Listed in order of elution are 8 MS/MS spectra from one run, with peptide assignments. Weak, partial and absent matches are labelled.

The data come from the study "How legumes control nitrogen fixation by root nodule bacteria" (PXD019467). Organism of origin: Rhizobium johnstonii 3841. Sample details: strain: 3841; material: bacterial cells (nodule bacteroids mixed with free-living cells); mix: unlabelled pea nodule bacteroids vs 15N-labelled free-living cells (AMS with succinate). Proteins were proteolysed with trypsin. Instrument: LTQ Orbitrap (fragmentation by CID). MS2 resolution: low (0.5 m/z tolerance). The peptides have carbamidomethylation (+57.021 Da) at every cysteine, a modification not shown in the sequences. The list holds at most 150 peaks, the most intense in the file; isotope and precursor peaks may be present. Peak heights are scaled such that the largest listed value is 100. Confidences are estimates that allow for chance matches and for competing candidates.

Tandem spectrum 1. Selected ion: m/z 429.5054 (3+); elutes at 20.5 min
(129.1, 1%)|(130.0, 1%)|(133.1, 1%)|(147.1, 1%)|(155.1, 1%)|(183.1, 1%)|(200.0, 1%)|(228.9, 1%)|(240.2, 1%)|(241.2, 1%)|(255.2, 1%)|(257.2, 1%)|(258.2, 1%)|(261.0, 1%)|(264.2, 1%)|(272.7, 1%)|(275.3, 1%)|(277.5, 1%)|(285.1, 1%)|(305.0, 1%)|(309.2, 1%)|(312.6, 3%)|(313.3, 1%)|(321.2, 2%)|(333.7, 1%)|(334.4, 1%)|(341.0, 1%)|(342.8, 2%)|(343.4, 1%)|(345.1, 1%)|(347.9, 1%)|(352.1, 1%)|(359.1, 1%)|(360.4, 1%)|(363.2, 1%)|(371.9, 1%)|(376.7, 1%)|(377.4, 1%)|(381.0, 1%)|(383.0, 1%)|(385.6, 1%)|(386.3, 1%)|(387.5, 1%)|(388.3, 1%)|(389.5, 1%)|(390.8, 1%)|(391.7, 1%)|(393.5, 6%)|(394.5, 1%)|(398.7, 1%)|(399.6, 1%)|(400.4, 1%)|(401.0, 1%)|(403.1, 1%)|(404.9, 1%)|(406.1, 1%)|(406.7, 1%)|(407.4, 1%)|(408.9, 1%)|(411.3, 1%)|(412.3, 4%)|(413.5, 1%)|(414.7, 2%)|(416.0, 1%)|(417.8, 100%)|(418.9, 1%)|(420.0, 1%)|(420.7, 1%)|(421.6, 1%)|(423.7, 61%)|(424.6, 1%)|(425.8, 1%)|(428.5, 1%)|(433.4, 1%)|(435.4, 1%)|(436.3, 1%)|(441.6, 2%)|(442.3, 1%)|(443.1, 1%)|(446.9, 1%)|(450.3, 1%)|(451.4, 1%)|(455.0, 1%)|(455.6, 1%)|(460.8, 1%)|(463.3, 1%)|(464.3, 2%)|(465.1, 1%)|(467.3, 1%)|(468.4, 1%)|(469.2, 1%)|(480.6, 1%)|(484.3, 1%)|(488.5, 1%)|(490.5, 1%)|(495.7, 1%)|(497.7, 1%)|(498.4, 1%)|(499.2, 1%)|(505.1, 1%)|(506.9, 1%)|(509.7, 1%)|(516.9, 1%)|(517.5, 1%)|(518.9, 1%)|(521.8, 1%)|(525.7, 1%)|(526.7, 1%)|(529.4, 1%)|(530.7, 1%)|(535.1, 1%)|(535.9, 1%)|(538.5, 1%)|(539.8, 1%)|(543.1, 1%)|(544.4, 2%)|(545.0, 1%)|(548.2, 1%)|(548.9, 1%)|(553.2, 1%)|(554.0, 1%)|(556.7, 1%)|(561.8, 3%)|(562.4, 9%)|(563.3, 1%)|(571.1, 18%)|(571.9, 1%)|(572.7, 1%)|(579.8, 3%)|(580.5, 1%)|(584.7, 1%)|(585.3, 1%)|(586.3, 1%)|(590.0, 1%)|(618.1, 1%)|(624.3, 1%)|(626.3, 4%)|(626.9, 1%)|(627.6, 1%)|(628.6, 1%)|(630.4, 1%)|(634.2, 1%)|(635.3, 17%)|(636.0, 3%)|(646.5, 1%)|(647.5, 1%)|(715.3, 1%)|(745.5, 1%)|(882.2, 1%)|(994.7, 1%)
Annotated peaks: none
Peptide: not identified
Measured neutral mass: 1285.494 Da

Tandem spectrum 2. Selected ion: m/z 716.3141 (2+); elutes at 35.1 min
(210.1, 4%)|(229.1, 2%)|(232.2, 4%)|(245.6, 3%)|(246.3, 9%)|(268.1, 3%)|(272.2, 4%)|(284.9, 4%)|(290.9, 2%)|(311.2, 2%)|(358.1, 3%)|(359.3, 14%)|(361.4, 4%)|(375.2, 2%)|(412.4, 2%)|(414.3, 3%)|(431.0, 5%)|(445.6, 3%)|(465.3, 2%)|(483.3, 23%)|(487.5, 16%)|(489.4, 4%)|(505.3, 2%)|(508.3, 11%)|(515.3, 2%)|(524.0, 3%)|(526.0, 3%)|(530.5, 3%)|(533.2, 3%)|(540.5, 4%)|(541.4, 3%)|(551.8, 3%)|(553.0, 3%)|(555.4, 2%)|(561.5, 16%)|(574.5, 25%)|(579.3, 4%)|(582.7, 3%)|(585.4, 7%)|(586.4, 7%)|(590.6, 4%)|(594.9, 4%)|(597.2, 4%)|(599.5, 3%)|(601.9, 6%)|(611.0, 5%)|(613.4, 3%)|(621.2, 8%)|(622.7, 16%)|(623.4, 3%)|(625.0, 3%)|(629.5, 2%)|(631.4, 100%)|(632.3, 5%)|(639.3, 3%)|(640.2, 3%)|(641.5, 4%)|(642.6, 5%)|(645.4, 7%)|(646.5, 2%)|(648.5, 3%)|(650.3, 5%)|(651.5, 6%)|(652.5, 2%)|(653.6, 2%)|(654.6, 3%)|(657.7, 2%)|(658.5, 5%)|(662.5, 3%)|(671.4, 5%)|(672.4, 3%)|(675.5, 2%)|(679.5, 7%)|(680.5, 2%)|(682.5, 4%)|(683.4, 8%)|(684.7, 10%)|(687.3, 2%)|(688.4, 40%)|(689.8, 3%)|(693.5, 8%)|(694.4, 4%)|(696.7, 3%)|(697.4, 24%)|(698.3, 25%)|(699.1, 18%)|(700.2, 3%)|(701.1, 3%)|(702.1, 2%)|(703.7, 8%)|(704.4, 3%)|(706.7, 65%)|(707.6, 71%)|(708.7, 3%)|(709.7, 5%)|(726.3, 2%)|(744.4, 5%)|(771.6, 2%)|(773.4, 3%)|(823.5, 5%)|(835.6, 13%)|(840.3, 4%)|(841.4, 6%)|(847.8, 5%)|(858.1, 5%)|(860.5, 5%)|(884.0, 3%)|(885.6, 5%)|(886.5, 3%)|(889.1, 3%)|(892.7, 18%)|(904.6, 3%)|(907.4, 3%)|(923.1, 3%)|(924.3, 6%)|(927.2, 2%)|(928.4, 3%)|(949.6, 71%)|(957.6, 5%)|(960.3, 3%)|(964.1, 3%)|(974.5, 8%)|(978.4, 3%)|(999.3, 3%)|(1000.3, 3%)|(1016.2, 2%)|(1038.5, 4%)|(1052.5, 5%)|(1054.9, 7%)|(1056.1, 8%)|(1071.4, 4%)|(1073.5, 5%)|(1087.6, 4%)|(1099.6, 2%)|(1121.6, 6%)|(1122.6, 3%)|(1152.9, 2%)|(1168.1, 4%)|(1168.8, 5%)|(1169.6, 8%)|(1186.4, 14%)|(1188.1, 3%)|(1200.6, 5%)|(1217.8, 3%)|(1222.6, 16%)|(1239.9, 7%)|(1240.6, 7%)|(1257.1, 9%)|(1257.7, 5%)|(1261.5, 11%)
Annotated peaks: 232.2 [y2 +GR]; 361.4 [y3 +E]; 508.3 [y4 +F]; 645.4 [y5 +H]; 773.4 [y6 +Q]; 860.5 [y7 +S]; 974.5 [y8 +N]; 1121.6 [y9 +F]; 561.5 [y9(2+)]; 311.2 [b2 +FY]; 1200.6 [b9]; 1257.7 [b10 +G]; 907.4 [b7-17]; 1240.6 [b10-17]; 631.4 [a5]; 707.6 [prec-18(2+)]; 646.5 [y5 isotope]; 1122.6 [y9 isotope]
Peptide: FYFNSQHFEGR
Certainty: moderate, 80%
Other candidates: none in contention
Measured neutral mass: 1430.614 Da

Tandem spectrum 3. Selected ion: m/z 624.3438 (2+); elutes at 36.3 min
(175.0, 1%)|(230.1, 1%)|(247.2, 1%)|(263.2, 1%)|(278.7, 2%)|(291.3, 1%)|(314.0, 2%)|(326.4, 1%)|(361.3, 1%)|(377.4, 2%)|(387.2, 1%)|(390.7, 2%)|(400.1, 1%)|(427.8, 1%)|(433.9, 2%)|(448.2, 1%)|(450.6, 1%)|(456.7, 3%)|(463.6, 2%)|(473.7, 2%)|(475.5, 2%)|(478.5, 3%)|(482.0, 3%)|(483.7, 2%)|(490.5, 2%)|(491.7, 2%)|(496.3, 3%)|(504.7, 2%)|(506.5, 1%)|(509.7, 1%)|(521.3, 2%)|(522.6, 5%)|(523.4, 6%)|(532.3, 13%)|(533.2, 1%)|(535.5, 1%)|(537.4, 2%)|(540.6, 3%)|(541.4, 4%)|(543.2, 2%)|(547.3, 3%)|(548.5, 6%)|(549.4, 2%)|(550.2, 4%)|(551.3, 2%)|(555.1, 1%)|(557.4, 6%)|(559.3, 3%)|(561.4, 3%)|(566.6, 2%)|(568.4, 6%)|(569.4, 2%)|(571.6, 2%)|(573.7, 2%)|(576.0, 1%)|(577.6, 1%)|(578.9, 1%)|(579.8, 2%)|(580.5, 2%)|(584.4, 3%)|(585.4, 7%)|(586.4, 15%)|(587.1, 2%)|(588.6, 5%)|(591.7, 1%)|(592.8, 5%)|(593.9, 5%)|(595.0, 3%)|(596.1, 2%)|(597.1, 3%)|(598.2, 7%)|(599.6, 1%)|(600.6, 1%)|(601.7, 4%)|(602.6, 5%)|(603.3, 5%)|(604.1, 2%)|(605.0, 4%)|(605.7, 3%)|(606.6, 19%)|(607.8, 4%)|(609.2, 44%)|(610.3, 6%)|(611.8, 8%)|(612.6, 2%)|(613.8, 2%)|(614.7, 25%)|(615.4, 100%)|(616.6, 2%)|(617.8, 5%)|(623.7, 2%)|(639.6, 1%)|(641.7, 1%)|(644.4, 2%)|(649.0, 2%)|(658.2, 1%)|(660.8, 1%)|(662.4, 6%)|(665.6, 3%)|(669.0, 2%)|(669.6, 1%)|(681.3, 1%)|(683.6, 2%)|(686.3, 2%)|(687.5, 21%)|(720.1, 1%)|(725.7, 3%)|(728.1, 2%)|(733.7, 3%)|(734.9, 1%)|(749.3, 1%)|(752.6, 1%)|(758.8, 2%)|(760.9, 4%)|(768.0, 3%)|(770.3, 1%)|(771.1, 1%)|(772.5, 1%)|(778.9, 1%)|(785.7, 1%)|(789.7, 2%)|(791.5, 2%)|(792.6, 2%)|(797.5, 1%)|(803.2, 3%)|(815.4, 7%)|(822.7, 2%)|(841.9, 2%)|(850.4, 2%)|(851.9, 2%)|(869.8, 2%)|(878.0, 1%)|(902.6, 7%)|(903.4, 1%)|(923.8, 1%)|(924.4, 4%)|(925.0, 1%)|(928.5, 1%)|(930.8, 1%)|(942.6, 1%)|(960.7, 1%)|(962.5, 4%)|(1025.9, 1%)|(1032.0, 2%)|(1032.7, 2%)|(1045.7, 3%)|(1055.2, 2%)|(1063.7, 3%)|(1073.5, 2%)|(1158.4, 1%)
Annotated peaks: 586.4 [y5]; 687.5 [y6 +T]; 815.4 [y7 +Q]; 962.5 [y8 +F]; 1063.7 [y9 +T]; 532.3 [y9(2+)]; 561.4 [b5]; 662.4 [b6 +T]; 568.4 [y5-18]; 615.4 [prec-18(2+)]; 569.4 [y5-18 isotope]
Peptide: AITFQTPSNIR
Certainty: strong, 85%
Other candidates: none in contention
Chemical formula: C55H90N16O17; Precursor error: +4.9 ppm; Measured neutral mass: 1246.673 Da; Residues the ladder does not order: A1-I2, P7-R11

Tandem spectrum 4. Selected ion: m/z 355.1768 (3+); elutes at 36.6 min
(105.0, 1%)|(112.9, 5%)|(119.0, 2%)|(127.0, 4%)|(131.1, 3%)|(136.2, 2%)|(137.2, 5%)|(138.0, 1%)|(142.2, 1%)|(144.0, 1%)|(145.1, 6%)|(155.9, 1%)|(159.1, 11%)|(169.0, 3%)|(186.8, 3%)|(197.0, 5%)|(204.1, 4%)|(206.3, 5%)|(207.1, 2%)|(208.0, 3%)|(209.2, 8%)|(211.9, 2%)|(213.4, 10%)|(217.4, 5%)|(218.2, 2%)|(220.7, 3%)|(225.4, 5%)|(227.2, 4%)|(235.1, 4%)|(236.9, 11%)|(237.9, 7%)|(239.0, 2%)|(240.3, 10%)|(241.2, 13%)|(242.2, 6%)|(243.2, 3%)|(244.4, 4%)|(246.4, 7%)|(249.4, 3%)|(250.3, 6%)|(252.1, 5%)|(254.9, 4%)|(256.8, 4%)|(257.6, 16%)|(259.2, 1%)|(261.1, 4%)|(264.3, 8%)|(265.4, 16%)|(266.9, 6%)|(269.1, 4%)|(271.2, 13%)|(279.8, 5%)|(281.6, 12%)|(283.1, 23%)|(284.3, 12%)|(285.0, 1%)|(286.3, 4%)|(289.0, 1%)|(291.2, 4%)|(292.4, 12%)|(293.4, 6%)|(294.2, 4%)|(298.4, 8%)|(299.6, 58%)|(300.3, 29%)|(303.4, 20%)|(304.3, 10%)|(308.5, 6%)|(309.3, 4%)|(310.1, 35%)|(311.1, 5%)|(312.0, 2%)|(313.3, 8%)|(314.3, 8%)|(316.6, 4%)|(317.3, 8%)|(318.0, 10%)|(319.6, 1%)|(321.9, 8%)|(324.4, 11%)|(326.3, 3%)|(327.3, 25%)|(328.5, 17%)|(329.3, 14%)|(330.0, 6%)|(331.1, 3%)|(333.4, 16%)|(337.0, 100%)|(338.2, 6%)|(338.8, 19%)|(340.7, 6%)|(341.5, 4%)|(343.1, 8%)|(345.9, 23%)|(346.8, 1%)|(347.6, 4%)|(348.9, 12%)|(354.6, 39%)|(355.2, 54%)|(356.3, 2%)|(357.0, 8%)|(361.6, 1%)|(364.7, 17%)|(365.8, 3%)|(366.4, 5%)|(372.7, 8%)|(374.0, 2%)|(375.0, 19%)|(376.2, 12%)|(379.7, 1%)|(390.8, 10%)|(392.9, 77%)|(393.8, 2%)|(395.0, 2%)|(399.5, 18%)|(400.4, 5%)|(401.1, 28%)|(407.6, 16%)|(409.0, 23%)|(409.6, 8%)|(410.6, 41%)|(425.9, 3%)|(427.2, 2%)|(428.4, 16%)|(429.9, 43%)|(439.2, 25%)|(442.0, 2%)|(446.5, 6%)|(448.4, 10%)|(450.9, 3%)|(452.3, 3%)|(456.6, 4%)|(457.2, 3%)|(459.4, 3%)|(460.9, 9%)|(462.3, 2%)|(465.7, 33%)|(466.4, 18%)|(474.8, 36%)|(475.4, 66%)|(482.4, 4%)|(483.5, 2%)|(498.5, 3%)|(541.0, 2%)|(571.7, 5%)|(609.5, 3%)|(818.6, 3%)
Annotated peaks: none
Peptide: unidentified
Measured neutral mass: 1062.509 Da

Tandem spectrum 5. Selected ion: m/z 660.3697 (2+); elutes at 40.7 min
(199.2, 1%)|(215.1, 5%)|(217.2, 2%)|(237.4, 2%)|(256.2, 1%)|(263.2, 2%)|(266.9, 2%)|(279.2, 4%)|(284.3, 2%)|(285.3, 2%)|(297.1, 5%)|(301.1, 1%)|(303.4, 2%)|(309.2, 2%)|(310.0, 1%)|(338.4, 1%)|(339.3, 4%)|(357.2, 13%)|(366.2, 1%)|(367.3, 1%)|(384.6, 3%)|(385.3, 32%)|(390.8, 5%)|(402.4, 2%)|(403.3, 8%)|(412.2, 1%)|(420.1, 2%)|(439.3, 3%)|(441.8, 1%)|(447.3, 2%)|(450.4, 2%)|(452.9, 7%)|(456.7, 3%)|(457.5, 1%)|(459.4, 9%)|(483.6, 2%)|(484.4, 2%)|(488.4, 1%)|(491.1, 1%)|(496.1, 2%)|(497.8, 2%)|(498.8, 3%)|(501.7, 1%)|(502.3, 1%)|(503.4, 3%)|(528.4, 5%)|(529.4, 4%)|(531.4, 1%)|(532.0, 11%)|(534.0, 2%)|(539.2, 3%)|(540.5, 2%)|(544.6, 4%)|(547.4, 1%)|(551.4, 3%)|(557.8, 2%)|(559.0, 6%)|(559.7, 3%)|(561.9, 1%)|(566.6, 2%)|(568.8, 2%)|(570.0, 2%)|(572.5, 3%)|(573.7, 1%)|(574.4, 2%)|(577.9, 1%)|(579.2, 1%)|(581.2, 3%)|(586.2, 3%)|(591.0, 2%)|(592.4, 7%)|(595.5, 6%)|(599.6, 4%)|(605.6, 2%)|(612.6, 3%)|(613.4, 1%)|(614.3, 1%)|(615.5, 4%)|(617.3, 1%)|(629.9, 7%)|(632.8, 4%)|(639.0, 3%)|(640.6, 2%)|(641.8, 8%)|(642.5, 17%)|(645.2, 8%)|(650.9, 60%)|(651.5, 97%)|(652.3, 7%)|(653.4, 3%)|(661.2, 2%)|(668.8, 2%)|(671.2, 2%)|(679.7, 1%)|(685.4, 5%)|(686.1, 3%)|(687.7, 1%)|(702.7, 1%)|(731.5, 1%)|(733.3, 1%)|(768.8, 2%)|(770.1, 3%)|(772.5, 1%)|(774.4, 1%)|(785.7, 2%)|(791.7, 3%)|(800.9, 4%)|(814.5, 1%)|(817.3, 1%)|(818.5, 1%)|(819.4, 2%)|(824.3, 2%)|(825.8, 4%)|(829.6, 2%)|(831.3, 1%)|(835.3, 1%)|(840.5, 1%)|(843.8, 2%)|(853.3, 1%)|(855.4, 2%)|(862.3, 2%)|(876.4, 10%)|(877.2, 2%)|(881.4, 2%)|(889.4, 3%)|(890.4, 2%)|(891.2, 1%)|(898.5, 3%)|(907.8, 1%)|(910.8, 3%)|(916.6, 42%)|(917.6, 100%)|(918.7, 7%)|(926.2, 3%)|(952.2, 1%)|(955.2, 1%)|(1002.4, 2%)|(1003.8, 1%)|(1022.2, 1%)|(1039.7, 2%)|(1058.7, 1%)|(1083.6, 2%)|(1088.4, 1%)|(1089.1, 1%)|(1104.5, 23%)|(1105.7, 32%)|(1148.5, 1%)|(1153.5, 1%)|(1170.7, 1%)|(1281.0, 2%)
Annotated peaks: none
Peptide: unidentified
Measured neutral mass: 1318.725 Da

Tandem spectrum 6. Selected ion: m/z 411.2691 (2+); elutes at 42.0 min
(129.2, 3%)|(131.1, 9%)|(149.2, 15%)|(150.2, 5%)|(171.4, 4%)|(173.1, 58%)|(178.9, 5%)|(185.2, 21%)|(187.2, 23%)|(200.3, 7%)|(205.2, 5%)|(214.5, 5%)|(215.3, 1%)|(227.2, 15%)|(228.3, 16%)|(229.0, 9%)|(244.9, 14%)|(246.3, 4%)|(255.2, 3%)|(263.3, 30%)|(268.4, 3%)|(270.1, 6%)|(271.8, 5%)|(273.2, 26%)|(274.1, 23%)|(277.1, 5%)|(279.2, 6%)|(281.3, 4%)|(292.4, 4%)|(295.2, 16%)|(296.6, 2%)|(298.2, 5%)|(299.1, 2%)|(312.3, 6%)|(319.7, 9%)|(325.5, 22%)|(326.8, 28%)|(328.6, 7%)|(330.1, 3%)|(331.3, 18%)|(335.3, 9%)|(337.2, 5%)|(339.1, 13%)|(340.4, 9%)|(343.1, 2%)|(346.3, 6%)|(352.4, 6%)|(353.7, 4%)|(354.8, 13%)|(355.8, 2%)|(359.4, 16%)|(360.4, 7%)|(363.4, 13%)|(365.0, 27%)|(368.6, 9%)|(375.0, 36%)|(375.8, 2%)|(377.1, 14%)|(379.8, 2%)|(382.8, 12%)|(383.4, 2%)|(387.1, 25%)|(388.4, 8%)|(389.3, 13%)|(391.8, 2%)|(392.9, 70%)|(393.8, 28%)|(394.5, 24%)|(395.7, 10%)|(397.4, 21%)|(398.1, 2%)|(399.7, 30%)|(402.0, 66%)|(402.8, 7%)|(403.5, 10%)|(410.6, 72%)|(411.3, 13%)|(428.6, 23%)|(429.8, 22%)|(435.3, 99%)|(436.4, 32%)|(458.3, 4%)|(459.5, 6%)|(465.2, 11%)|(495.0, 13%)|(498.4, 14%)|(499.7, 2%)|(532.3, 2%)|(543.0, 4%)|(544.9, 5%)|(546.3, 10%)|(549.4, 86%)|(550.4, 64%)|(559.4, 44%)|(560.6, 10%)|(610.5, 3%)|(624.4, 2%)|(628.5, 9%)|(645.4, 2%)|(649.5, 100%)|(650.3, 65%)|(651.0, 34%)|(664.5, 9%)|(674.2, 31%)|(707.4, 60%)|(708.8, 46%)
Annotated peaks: none
Peptide: no reliable match
Measured neutral mass: 820.524 Da

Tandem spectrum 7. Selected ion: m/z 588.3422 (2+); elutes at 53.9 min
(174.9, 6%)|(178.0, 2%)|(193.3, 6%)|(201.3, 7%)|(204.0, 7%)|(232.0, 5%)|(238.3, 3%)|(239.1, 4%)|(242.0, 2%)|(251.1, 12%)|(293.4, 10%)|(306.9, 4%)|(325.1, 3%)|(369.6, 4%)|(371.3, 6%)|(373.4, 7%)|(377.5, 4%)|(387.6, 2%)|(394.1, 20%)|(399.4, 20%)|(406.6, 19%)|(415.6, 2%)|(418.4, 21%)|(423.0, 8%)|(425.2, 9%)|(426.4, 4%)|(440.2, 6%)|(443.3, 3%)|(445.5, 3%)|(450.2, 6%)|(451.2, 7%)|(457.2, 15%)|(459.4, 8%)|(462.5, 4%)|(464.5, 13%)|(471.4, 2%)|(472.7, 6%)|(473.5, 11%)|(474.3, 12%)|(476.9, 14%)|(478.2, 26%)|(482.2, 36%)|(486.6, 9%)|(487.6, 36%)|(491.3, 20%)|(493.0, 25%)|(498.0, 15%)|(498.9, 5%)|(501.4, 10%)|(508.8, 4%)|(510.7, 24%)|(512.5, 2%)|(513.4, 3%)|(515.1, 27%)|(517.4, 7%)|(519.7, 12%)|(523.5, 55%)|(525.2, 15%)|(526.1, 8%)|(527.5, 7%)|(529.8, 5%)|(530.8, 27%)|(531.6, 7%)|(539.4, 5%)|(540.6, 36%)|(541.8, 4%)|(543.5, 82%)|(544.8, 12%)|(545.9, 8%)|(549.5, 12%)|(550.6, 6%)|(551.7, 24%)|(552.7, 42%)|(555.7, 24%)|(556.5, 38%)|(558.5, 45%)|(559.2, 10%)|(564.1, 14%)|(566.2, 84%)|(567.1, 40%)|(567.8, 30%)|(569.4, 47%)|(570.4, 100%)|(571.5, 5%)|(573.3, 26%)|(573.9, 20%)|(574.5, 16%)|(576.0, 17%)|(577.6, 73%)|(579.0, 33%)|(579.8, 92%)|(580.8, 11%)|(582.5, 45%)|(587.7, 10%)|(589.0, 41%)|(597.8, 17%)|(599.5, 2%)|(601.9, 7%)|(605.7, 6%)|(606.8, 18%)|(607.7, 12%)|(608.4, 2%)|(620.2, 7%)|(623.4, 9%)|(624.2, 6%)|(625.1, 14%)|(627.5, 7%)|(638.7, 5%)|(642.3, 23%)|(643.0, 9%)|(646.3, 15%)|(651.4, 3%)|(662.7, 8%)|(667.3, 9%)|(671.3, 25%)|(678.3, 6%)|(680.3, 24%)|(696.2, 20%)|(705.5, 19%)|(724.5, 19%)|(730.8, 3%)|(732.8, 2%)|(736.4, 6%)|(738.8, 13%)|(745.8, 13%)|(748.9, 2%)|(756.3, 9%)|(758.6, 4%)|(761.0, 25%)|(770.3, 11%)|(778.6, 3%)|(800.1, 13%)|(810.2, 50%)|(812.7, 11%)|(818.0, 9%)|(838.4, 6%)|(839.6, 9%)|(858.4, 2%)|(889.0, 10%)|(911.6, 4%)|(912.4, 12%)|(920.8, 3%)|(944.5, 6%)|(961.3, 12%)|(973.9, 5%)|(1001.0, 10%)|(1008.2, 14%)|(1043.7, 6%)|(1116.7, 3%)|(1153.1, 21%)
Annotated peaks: none
Peptide: unknown
Measured neutral mass: 1174.670 Da

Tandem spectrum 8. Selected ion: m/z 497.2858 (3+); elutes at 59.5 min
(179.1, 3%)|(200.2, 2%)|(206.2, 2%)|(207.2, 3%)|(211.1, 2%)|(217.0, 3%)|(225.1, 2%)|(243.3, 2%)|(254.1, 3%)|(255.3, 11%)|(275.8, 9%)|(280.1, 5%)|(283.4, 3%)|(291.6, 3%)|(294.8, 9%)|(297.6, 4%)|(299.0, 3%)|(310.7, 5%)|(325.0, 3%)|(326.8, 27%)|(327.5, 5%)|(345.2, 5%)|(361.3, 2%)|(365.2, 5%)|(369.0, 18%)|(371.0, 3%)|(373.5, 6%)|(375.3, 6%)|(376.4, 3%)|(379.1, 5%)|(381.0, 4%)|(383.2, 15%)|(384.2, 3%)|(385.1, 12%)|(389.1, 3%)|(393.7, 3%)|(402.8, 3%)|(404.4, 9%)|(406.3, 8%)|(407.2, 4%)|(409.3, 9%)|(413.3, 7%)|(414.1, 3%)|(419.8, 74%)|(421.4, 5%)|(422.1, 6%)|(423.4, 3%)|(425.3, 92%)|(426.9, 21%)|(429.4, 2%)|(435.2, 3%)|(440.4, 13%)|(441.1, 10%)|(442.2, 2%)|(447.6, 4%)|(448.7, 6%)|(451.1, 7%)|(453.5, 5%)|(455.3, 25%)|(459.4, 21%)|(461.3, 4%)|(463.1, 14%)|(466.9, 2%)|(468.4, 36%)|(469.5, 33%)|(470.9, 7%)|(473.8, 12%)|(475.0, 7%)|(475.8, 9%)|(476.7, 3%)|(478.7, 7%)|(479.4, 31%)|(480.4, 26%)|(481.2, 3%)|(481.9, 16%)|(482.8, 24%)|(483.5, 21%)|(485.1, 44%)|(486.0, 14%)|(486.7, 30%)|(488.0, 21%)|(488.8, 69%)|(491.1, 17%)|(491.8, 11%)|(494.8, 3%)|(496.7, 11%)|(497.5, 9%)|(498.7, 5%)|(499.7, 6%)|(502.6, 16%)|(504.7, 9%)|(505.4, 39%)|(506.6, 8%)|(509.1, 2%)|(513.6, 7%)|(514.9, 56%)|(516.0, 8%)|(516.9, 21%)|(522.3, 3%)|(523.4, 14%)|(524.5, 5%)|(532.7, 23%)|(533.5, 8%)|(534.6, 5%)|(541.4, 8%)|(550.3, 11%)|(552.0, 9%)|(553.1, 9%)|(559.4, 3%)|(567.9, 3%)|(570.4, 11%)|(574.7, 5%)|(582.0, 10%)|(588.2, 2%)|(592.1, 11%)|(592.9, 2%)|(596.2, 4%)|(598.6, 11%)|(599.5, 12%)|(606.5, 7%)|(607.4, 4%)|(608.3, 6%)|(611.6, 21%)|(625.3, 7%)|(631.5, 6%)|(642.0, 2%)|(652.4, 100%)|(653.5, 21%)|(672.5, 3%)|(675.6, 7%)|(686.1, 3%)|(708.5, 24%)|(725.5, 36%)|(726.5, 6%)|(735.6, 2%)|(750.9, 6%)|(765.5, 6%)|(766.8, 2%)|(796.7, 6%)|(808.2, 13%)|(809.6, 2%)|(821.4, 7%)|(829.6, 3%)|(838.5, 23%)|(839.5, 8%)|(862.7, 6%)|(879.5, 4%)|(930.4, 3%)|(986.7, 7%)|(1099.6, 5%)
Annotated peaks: 505.4 [y5]; 652.4 [y6 +F]; 326.8 [y6(2+)]; 765.5 [y7 +I]; 383.2 [y7(2+)]; 879.5 [y8 +N]; 440.4 [y8(2+)]; 611.6 [b6]; 725.5 [b7 +N]; 838.5 [b8 +I]; 419.8 [b8(2+)]; 550.3 [b11(2+) +FGG]; 506.6 [y5 isotope]; 653.5 [y6 isotope]; 726.5 [b7 isotope]; 839.5 [b8 isotope]
Peptide: VEGILVNIFGGIMK
Certainty: very strong, 99%
Other candidates: none in contention
Chemical formula: C69H116N16O18S; Precursor error: -1.2 ppm; Measured neutral mass: 1488.836 Da; Residues the ladder does not order: V1-V6, I12-K14